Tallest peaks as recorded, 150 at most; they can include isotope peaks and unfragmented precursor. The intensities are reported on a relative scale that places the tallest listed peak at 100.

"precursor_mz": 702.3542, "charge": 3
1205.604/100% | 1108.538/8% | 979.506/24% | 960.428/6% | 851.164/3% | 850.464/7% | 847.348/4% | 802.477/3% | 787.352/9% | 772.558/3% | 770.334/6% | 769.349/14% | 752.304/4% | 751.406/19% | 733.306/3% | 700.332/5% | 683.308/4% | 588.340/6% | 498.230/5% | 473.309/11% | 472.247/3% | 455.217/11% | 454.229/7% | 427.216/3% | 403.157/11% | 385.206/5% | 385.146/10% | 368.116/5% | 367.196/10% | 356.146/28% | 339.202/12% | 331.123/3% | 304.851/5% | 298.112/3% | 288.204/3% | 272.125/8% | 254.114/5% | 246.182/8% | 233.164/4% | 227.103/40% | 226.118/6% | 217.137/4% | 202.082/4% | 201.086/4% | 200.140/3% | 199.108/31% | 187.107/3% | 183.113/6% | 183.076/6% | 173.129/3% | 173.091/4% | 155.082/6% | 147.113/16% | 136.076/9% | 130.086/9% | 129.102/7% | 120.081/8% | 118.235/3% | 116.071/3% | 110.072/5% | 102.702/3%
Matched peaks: y(1)-H2O = 129.102 | y(1)-NH3 = 130.086 | imm Y = 136.076 | y(1) = 147.113 | a(2) = 173.091 | b(2)-H2O = 183.076 | int. PE-CO = 199.108 | b(2) = 201.086 | int. SN = 202.082 | int. PE = 227.103 | y(2) = 246.182 | b(3)-H2O = 254.114 | b(3) = 272.125 | int. PEE = 356.146 | b(4)-H2O = 367.196 | b(4) = 385.206 | int. SNNS = 403.157 | int. SIPE = 427.216 | b(5)-H2O = 454.229 | int. PEEV = 455.217 | b(5) = 472.247 | y(4) = 473.309 | y(5) = 588.340 | b(7)-NH3 = 683.308 | b(7) = 700.332 | int. PEEVYD = 733.306 | y(6) = 751.406 | b(8)-H2O = 769.349 | b(8)-NH3 = 770.334 | b(8) = 787.352 | y(7) = 850.464 | y(8) = 979.506 | y(9) = 1108.538 | y(10) = 1205.604
Sequence: EAALSNNSIPEEVYDNLVK
Reliability: 0.99
Modified residues: none; Molecular formula: C91H145N23O34; Error: +4.0 ppm; Matched intensity: 78%; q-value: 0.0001; Source protein: Oligopeptidase PepF (pepF, O31605); Taxon: Bacillus subtilis; Neutral mass: 2104.041 Da; Stretches of unproven order: E1-A2, N16-L17

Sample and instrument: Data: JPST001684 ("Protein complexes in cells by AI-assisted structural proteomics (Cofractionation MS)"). Organism of origin: Bacillus subtilis subsp. subtilis str. 168. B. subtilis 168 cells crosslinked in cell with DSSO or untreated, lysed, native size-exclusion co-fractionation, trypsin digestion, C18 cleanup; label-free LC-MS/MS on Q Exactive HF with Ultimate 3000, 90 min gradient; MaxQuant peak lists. Experimental condition: strain: 168. Proteins were proteolysed with trypsin.